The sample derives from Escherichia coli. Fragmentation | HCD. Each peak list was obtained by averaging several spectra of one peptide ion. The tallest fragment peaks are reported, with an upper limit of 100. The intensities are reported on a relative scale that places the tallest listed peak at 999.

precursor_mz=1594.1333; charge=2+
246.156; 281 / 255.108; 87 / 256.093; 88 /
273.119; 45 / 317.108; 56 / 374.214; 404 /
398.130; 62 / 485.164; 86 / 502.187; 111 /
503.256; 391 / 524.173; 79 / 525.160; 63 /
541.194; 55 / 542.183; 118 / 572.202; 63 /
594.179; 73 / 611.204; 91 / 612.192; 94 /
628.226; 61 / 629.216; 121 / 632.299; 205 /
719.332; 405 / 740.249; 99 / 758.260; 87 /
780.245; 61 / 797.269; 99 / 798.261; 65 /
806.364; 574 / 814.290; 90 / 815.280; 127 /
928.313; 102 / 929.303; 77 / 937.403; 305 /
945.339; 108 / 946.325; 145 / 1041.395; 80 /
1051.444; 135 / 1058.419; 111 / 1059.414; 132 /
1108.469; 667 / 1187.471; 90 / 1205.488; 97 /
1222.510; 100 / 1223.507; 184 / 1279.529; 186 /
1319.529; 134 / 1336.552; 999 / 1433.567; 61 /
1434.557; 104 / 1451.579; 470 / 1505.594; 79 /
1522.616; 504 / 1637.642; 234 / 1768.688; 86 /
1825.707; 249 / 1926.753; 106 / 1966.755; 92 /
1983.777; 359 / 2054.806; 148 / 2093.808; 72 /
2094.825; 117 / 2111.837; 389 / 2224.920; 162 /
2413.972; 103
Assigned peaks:
- 246.16: y2
- 255.11: b3-H2O
- 256.09: b3-NH3
- 273.12: b3
- 317.11: internal-SND
- 374.21: y3
- 485.16: b5-NH3
- 502.19: b5
- 503.26: y4
- 541.19: b6-H2O
- 542.18: b6-NH3
- 628.23: b7-H2O
- 629.22: b7-NH3
- 632.30: y5
- 719.33: y6
- 758.26: b8-NH3
- 806.36: y7
- 814.29: b9-H2O
- 815.28: b9-NH3
- 937.40: y8
- 945.34: b10-H2O
- 946.33: b10-NH3
- 1051.44: y9
- 1058.42: b11-H2O
- 1059.41: b11-H2O iso1
- 1108.47: y10
- 1187.47: b13-NH3
- 1205.49: y11-NH3
- 1222.51: y11
- 1279.53: y12
- 1319.53: y13-NH3
- 1336.55: y13
- 1433.57: y14-H2O
- 1434.56: y14-NH3
- 1451.58: y14
- 1505.59: y15-NH3
- 1522.62: y15
- 1637.64: y16
- 1768.69: y17
- 1825.71: y18
- 1926.75: y19
- 1966.76: y20-NH3
- 1983.78: y20
- 2054.81: y21
- 2093.81: y22-H2O
- 2094.83: y22-H2O iso1
- 2111.84: y22
- 2224.92: y23
Hits:
* NASNDGSEGMLGAGTGMDAN(deam)GGNGNMSSEEQAR 0.99
Elemental formula: C119H191N41O56S3
Bonds covered: 24 of 32
Species: Escherichia coli
Residues the ladder does not order: N1-S3, N4-D5, G6-M10, A32-R33